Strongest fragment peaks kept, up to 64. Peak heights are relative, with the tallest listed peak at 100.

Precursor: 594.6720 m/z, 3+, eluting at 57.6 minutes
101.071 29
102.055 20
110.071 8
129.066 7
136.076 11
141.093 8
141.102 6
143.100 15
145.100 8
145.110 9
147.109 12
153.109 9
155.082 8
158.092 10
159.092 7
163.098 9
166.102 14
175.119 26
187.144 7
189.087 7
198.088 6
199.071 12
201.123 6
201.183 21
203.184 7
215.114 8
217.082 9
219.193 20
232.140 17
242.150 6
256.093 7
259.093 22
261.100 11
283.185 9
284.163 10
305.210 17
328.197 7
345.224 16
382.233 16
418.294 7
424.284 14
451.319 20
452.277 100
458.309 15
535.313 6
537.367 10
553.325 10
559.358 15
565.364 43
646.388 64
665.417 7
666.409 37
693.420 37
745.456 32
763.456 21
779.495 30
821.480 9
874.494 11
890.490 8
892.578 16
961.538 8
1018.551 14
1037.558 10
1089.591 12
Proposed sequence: [+304.2054]-FLQAGSEVSTLLGR
Estimated probability: 0.99
Other possibilities: -
Mods: an iTRAQ 8-plex tag on the N-terminus
Elemental formula: C72[13C]7H132N21[15N]O24
Monoisotopic mass: 1780.9990 Da
Error: -2.7 ppm
Bond coverage: 13 of 13
From protein: H(+)-transporting two-sector ATPase (atpB, A8CCZ5)
Measured neutral mass: 1780.994 Da
Order taken from the database: none
Explained peaks: 101.07 imm. Q, 102.06 imm. E, 129.07 internal-AG, 158.09 y1-NH3, 175.12 y1, 189.09 internal-ST, 199.07 internal-SE-H2O, 215.11 y2-NH3, 217.08 internal-SE, 232.14 y2, 242.15 internal-LQ, 305.21 intact tag, 328.20 y3-NH3, 345.22 y3, 424.28 a1, 452.28 b1, 458.31 y4, 537.37 a2, 559.36 y5, 565.36 b2, 646.39 y6, 693.42 b3, 745.46 y7, 821.48 b5, 874.49 y8, 961.54 y9, 1018.55 y10, 1037.56 b7, 1089.59 y11

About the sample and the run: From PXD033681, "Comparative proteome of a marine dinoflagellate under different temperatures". The material is from Prorocentrum donghaiense. Conditions of this sample: material: cells; medium: K medium in filtered seawater (30 psu); itraq mix: 19, 22, 25 and 28 °C, two biological replicates each. Cleavage enzyme: trypsin. The peptide ions were fragmented by HCD; the mass spectrometer was Q Exactive.